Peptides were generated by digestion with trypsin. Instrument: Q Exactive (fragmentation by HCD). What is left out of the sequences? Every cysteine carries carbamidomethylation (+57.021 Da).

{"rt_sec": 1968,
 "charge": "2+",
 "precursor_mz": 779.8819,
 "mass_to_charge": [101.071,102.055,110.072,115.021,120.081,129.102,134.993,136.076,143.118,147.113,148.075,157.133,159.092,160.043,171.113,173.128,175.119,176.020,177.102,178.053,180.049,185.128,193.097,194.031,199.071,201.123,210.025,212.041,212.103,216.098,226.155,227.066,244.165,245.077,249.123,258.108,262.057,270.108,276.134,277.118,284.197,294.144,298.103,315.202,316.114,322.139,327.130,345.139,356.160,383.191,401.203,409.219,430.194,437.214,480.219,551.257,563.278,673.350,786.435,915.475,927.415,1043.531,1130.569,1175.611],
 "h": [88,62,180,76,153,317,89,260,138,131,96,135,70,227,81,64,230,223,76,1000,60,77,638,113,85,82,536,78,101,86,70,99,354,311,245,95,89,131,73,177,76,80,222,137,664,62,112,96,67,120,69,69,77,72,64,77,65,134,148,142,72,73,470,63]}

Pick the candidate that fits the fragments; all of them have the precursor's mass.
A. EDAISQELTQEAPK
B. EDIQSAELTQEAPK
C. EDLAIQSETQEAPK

Choice A (EDAISQELTQEAPK). Matched b and y ion counts: 10 for A, 7 for B and 6 for C.

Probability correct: 99%
Fragment annotation:
316.114 b3
1130.569 y10
244.165 y2
129.102 y1-H2O
245.077 b2
298.103 b3-H2O
786.435 y7
915.475 y8
315.202 y3
673.350 y6
147.113 y1
327.130 internal SQE-H2O
227.066 b2-H2O
345.139 internal SQE
101.071 Imm-Q
430.194 internal TQEA
1043.531 y9
226.155 y2-H2O
102.055 a1